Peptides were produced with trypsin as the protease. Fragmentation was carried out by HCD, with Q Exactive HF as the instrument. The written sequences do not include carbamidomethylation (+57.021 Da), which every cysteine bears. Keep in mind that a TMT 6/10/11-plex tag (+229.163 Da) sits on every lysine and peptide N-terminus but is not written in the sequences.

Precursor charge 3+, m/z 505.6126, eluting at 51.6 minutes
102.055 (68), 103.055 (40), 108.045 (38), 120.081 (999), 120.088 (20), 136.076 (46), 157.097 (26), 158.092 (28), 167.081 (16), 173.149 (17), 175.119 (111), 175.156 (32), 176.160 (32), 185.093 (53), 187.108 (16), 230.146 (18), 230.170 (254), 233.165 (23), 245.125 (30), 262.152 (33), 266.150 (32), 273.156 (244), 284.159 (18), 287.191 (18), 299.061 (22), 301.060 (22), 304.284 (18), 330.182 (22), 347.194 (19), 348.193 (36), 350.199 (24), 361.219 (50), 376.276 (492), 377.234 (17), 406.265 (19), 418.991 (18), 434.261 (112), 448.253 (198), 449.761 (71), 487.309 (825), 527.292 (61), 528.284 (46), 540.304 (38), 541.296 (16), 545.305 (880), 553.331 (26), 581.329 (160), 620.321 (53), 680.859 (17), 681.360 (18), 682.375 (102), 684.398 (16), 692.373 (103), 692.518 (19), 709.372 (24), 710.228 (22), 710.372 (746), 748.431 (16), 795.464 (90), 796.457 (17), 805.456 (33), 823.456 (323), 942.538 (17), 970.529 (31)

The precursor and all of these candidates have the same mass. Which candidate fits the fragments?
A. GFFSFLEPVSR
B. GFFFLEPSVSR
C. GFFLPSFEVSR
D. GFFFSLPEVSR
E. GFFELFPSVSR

E, which is GFFELFPSVSR. Matches (b and y ions) = 7 for A, 11 for B, 7 for C, 7 for D and 14 for E.

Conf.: secure, 99%
Peak labels: 175.119 [y1]; 262.152 [y2]; 361.219 [y3]; 448.253 [y4]; 545.305 [y5]; 273.156 [y5^2+]; 692.373 [y6]; 805.456 [y7]; 287.191 [b1]; 434.261 [b2]; 581.329 [b3]; 710.372 [b4]; 823.456 [b5]; 970.529 [b6]; 158.092 [y1-17]; 245.125 [y2-17]; 527.292 [y5-18]; 406.265 [a2]; 553.331 [a3]; 682.375 [a4]; 795.464 [a5]; 157.097 [int(PS-28)]; 167.081 [int(PS-18)]; 185.093 [int(PS)]; 187.108 [int(SV)]; 266.150 [int(PSV-18)]; 284.159 [int(PSV)]; 102.055 [immonium E]; 120.081 [immonium F]; 230.170 [cleaved tag]